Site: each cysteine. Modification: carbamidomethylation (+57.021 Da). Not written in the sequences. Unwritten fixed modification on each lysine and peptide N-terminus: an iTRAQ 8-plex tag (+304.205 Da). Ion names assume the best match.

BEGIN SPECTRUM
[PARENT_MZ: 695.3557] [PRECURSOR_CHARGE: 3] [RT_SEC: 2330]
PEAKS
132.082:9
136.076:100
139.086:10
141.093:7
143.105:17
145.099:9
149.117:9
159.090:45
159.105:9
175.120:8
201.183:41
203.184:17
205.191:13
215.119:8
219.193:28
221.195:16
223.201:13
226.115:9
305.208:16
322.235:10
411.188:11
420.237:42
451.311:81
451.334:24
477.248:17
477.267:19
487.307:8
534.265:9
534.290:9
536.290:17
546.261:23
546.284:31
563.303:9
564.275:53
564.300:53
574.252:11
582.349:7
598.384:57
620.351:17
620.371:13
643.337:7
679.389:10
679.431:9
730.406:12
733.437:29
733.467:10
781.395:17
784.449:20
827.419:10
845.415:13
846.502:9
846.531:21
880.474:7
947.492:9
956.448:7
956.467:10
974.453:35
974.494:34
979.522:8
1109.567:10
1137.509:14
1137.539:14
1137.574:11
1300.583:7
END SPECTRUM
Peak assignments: 136.08 = Y immonium, 159.09 = W immonium, 305.21 = cleaved tag, 411.19 = internal PPSE, 420.24 = b1, 451.31 = y1, 477.27 = b2, 536.29 = a3, 546.28 = b3-H2O, 564.30 = b3, 598.38 = y2, 643.34 = b4-H2O, 784.45 = y3, 827.42 = b6-H2O, 845.42 = b6, 956.47 = b7-H2O, 974.45 = b7, 1137.54 = b8, 1300.58 = b9
Proposed sequence: DGSPPSEYYWFK
How sure: near certain
Competing matches: none close
Molecular formula: C85[13C]14H138N20[15N]2O27
Theoretical neutral mass: 2083.0512 Da
Precursor error: -2.9 ppm
Matched intensity: 47%
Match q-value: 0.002
Source protein: Junctional adhesion molecule A (F11R, Q2WGK2)
Taxon: Felis catus
Neutral mass: 2083.045 Da

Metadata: Derived from Felis catus. Recorded for this sample: time: 7 days post-infection. The peptides result from digestion with trypsin. Recorded on TripleTOF 5600.